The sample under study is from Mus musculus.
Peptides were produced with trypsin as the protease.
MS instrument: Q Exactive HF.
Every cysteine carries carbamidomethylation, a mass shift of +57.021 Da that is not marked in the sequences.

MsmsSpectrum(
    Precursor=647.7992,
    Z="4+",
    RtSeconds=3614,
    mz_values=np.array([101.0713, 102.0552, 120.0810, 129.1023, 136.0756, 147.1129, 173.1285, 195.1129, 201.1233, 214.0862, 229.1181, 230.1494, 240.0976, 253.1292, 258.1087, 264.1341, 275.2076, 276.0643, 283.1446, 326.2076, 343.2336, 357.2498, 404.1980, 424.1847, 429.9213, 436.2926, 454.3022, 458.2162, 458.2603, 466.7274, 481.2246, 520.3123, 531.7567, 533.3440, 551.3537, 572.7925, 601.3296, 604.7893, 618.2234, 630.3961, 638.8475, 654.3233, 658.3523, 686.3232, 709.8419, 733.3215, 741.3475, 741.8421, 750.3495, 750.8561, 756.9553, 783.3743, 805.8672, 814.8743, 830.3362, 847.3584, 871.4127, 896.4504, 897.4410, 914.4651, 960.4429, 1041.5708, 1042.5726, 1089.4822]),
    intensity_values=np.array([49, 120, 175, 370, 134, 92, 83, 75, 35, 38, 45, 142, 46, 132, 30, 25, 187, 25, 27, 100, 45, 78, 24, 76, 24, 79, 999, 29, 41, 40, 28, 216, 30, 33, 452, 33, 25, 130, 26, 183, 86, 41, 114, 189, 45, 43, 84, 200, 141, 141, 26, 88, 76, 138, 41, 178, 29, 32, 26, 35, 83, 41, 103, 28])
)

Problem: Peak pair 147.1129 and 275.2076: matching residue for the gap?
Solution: That is a gap of 128.0947, so it matches lysine (K) (residue mass 128.0950).

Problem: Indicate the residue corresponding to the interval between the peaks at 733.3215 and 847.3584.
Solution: Between the peaks lies a gap of 114.0369, matching asparagine (N), for which the residue mass is 114.0429.

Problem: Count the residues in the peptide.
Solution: A total of 22 residues.

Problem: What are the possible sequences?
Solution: TKIDCDNLEQYFM[Oxidation]QQGGGPDKK [99%]

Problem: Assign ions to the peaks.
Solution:
y1-H2O: 129.1023
y13-NH3(2+): 741.8421
y12(2+): 686.3232
y2: 275.2076
b7: 847.3584
Imm-F: 120.0810
b2: 230.1494
y13(2+) isotope: 750.8561
y13(2+): 750.3495
y14(2+): 814.8743
Imm-Y: 136.0756
y11(2+): 604.7893
Imm-E: 102.0552
y7: 658.3523
b3-NH3: 326.2076
y1: 147.1129
y13-H2O(2+): 741.3475
b8: 960.4429
y14-H2O(2+): 805.8672
b7(2+): 424.1847
Imm-Q: 101.0713
b3: 343.2336
b6: 733.3215
y12-CH4SO(2+): 654.3233
b7-NH3: 830.3362
b4: 458.2603
y9: 914.4651
y11-CH4SO(2+): 572.7925
y9-H2O: 896.4504
y15(2+): 871.4127
b9: 1089.4822
y9-NH3: 897.4410
y6: 601.3296

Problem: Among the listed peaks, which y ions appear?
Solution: y1, y2, y6, y7, y9, y11, y12, y13, y14 and y15.

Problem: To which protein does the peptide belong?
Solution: ATP-dependent RNA helicase DDX1 (Ddx1, Q91VR5), residues 515 to 536.

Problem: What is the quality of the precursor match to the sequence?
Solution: Expected m/z 647.7993; deviation -0.2 ppm.